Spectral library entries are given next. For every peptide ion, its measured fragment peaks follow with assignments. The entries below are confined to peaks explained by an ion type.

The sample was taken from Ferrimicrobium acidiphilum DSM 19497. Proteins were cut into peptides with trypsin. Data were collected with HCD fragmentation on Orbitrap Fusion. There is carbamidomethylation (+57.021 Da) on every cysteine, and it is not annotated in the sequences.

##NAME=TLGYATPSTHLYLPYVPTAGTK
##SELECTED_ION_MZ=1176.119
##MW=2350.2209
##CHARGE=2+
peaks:
272.161; 602 b3 | 305.182; 770 y3
376.220; 727 y4 | 536.284; 562 internal PSTHL
556.307; 698 y6-H2O | 574.322; 10000 y6
589.301; 732 b6-H2O | 673.395; 896 y7
872.967; 1760 y16++ | 873.472; 2297 y16++ isotope
923.496; 1021 y17++ | 933.506; 6313 y9
1029.498; 1143 b10 | 1040.556; 579 y19++
1046.592; 2165 y10 | 1069.056; 575 y20++
1069.555; 1333 y20++ isotope | 1142.586; 1459 b11
1167.115; 1669 precursor-H2O++ | 1209.653; 1825 y11
1305.655; 1971 b12 | 1322.740; 965 y12
1400.726; 624 b13-H2O | 1418.733; 4199 b13
1459.790; 995 y13 | 1744.933; 3639 y16
1777.922; 2555 b16 | 1778.920; 3992 b16 isotope
Estimated confidence: high, 99%